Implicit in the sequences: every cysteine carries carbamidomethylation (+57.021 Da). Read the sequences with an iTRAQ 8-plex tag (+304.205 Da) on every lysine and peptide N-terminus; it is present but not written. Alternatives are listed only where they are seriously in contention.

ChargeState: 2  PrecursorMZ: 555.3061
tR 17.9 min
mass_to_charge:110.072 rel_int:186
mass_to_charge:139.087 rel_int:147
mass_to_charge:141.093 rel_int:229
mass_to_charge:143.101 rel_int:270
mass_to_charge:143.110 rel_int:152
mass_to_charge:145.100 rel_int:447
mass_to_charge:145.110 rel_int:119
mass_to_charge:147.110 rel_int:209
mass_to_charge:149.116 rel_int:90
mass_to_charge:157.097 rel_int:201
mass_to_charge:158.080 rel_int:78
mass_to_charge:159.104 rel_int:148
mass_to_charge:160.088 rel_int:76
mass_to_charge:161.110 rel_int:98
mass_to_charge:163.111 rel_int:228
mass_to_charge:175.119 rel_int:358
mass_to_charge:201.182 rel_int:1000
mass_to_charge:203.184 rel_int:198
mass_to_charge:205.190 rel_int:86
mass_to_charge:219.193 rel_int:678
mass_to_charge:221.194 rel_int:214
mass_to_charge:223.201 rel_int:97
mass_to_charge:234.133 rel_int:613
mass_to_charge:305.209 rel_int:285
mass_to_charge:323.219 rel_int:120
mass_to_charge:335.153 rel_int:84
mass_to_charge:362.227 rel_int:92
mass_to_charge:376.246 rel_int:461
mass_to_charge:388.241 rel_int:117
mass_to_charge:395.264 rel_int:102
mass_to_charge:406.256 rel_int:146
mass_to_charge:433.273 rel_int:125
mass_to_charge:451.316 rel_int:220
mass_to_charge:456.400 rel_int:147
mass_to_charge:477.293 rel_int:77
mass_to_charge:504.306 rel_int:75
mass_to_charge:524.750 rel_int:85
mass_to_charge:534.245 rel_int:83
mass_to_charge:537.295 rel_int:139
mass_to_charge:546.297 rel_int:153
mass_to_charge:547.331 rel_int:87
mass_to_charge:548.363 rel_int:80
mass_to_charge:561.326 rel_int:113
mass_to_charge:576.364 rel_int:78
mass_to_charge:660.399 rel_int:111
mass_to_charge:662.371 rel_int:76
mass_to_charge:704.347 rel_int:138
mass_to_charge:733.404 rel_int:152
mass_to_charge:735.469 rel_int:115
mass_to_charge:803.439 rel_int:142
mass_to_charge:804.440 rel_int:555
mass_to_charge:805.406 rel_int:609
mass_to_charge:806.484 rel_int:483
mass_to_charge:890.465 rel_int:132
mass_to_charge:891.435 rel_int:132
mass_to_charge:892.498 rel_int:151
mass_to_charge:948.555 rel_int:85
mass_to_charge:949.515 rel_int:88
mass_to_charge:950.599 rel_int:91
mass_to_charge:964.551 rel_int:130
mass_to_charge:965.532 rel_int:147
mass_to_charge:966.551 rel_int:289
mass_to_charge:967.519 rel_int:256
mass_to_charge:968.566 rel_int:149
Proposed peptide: TAVAAGCR
Posterior probability: 0.55
Runners-up: -
Precursor neutral mass: 1108.598 Da
Ion assignments: 175.119 (y1), 546.297 (p-H2O 2+), 406.256 (b1), 704.347 (y7), 335.153 (y2), 534.245 (y5), 548.363 (a3), 576.364 (b3), 477.293 (b2)

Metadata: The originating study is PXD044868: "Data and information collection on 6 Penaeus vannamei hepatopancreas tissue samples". organism=Penaeus vannamei. Experimental condition: material: hepatopancreas; treatment: white spot syndrome virus infection; time: 12 h post infection. The digesting enzyme was trypsin. Acquisition instrument: Q Exactive HF.